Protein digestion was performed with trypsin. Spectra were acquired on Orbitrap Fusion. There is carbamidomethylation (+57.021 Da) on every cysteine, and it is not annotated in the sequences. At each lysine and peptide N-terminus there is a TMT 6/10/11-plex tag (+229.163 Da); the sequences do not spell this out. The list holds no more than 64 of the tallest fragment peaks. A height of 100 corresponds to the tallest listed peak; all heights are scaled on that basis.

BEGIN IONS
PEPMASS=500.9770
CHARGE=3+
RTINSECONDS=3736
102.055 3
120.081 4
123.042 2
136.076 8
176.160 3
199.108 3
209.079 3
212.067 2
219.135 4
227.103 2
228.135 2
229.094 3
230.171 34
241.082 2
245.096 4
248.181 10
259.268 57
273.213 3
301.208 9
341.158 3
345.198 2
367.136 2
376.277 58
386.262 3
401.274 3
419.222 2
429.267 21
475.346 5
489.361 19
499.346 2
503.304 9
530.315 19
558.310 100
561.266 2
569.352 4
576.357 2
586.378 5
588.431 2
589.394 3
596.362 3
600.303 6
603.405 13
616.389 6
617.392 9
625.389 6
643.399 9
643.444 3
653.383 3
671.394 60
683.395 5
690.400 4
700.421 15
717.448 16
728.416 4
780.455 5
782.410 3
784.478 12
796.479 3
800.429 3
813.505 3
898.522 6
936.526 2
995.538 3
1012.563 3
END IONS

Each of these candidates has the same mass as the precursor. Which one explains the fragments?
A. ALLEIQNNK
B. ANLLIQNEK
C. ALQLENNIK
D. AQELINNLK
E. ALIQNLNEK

Option D.

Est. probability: 0.99
What each peak is:
- 102.055: E immonium
- 228.135: internal IN
- 229.094: internal NN
- 230.171: intact tag
- 273.213: a(1)+
- 301.208: b(1)+
- 376.277: y(1)+
- 401.274: a(2)+
- 429.267: b(2)+
- 489.361: y(2)+
- 530.315: a(3)+
- 558.310: b(3)+
- 586.378: y(3)-NH3+
- 603.405: y(3)+
- 643.399: a(4)+
- 653.383: b(4)-H2O+
- 671.394: b(4)+
- 700.421: y(4)-NH3+
- 717.448: y(4)+
- 784.478: b(5)+
- 813.505: y(5)-NH3+
- 898.522: b(6)+
- 995.538: b(7)-NH3+
- 1012.563: b(7)+